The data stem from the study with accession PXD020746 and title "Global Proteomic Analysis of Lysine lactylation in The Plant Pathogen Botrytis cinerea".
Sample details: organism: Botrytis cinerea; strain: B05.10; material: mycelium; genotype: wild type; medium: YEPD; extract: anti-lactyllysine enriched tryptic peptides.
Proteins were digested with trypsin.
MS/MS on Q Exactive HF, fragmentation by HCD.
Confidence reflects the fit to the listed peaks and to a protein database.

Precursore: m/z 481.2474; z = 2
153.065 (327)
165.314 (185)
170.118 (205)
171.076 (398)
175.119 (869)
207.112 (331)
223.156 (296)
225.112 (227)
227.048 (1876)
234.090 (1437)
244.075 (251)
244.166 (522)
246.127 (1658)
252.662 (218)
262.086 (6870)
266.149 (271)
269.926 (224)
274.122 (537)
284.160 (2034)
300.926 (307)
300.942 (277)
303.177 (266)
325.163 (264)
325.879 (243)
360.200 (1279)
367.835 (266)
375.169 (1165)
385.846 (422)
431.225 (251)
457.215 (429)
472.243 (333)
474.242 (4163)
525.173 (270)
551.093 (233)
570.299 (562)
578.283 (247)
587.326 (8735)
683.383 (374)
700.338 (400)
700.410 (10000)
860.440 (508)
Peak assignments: y1 (175.119) | y2 (303.177) | y3 (360.200) | y4 (474.242) | y5 (587.326) | y6 (700.410) | y7 (860.440) | b2 (262.086) | b3 (375.169) | y4-NH3 (457.215) | y5-NH3 (570.299) | y6-NH3 (683.383) | b2-H2O (244.075) | a2 (234.090) | precursor-H2O++ (472.243) | C(+57.02)I-CO internal (246.127) | C(+57.02)I internal (274.122)
Leading candidate: TC(+57.02)ILNGQR
Probability: 99%
Formula: C38H68N14O13S
Theoretical neutral mass: 960.4811 Da
Mass error: -0.9 ppm
Matched intensity: 79%
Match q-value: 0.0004
Order not shown by the fragments: none